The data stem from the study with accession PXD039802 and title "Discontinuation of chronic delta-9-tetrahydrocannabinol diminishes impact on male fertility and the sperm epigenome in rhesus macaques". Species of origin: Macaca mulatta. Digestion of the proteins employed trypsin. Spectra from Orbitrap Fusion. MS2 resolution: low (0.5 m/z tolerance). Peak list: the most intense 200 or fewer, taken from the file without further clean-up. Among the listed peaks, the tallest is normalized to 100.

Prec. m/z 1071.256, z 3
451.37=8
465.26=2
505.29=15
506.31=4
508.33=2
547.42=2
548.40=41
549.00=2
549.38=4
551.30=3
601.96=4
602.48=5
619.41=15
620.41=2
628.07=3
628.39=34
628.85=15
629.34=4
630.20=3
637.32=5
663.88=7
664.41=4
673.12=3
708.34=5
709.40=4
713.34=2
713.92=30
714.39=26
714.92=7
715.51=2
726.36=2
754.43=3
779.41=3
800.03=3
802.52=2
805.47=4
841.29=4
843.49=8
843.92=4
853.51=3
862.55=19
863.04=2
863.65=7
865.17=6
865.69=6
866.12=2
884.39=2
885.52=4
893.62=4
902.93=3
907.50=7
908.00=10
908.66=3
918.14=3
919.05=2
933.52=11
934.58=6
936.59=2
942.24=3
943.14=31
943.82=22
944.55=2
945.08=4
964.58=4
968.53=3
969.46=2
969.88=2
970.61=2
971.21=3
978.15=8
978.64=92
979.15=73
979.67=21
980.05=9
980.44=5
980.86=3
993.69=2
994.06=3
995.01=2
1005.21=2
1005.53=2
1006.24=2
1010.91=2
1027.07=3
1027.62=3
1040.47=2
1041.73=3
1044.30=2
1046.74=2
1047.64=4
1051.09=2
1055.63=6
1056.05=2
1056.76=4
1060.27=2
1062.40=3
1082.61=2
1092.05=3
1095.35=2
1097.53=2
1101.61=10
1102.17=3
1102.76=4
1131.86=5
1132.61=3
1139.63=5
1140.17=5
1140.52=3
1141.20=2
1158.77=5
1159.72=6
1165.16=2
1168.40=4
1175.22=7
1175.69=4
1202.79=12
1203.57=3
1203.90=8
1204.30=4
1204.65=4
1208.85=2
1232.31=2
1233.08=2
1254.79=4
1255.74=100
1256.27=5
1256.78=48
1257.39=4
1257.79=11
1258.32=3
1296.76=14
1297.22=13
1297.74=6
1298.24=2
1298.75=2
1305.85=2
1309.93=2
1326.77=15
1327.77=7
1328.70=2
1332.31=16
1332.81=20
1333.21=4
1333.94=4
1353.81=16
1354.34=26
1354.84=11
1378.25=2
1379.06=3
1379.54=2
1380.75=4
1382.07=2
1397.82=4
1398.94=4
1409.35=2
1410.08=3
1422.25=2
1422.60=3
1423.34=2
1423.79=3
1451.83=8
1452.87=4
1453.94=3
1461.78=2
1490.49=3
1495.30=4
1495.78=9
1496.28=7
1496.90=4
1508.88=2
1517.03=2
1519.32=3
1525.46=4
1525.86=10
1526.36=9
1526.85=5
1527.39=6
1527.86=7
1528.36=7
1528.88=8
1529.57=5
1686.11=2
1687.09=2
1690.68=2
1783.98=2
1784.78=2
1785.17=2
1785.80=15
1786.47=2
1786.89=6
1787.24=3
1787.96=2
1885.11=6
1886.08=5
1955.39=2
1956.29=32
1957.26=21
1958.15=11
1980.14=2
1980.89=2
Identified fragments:
451.37: y1 +K(tmtpro)
548.40: y2 +P
619.41: y3 +A
805.47: y5 +GE
862.55: y6 +G
933.52: y7 +A
1101.61: y9 +PA
1158.77: y10 +G
1255.74: y11 +P
628.39: y11^2
1326.77: y12 +A
1397.82: y13 +A
1525.86: y14 +Q
1353.81: y22^2
505.29: b2 +(tmtpro)-AE
1202.79: b6
908.00: b11^2
1885.11: b12 +A
943.14: b12^2
1956.29: b13 +A
978.64: b13^2
1332.31: b22^2
506.31: b2 iso1
620.41: y3 iso1
934.58: y7 iso1
1327.77: y12 iso1
1398.94: y13 iso1
1886.08: b12 iso1
1957.26: b13 iso1
Possible sequences:
  (tmtpro)-AEPPK(tmtpro)APEQEQAAPGPAAGGEAPK(tmtpro) selected as M+1 - high, 90%
Formula: C123[13C]21H231N31[15N]6O44
Calculated mass: 3209.7502 Da
From protein: Brain abundant membrane attached signal protein 1 (BASP1, H9ERL9)
Organism: Macaca mulatta
Observed mass: 3210.746 Da (M+1 peak)
Residues whose order the peaks leave open: A1-E2, P3-A6, P7-E10, P16-A17, G20-E21